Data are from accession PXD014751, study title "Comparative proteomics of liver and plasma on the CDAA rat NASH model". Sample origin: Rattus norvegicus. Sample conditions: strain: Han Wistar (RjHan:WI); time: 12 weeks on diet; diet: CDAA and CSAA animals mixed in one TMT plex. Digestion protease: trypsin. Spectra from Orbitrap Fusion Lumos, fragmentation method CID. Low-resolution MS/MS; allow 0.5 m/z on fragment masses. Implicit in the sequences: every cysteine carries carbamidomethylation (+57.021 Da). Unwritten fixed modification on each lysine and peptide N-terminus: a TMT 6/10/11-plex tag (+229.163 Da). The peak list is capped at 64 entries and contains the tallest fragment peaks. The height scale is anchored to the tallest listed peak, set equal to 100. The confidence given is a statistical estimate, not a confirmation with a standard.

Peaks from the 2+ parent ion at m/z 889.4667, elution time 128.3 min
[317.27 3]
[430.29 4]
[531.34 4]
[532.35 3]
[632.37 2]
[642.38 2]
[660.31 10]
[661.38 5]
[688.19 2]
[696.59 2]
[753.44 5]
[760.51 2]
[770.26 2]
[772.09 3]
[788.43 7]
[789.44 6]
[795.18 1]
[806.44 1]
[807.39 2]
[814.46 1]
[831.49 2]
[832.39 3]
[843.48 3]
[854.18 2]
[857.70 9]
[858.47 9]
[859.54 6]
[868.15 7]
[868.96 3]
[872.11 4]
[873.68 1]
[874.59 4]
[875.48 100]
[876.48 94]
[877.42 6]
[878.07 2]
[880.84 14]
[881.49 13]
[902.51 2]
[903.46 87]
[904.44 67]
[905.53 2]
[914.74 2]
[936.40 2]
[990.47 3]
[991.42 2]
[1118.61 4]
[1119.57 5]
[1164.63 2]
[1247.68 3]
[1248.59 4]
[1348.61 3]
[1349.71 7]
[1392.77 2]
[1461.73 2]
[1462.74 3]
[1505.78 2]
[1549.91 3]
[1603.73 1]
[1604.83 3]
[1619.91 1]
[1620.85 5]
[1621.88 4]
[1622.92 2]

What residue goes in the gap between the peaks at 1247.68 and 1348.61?
Gap of 100.93 observed, consistent with residue mass 101.05 for threonine (T).

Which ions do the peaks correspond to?
b1+: 317.27
b2+: 430.29
b3+: 531.34
b4-H2O+: 642.38
b4+: 660.31
b4+ isotope: 661.38
b5+: 788.43
y7-NH3+: 858.47
y7-NH3+ isotope: 859.54
y7+: 875.48
b6+: 903.46
y8+: 990.47
y8+ isotope: 991.42
y9+: 1118.61
y10+: 1247.68
y11+: 1348.61

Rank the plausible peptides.
  SLTEQDPYNNIVR (99%)